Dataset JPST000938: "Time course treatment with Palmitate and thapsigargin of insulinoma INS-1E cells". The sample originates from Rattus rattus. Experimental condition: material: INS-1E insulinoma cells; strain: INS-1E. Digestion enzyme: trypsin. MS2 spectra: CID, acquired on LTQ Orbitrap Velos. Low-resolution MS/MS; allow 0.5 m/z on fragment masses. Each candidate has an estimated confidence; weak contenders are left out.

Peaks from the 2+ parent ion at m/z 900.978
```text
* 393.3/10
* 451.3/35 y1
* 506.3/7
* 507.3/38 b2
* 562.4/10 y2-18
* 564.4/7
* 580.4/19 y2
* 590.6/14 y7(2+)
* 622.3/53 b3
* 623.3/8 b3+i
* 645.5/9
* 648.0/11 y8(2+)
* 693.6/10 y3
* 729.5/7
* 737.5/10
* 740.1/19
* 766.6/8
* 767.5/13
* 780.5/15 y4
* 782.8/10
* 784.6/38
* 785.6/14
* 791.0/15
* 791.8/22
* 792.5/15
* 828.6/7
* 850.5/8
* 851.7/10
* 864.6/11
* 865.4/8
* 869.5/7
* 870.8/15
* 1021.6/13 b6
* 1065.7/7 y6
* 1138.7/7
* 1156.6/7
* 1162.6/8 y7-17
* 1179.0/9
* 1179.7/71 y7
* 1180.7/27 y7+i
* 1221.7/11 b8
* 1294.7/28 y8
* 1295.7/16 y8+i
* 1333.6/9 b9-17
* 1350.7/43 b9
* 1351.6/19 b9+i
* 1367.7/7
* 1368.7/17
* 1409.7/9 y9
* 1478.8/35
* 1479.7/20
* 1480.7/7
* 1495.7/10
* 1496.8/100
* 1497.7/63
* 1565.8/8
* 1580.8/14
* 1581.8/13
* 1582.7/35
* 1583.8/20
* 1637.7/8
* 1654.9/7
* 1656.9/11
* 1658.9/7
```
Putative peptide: (itraq8)-SDDNRESLEK(itraq8)
Confidence: 0.98
Bond coverage: 8 of 9; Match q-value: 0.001; Protein: UMP-CMP kinase (Cmpk1, Q4KM73); Precursor neutral mass: 1799.941 Da; Residues whose order the peaks leave open: R5-E6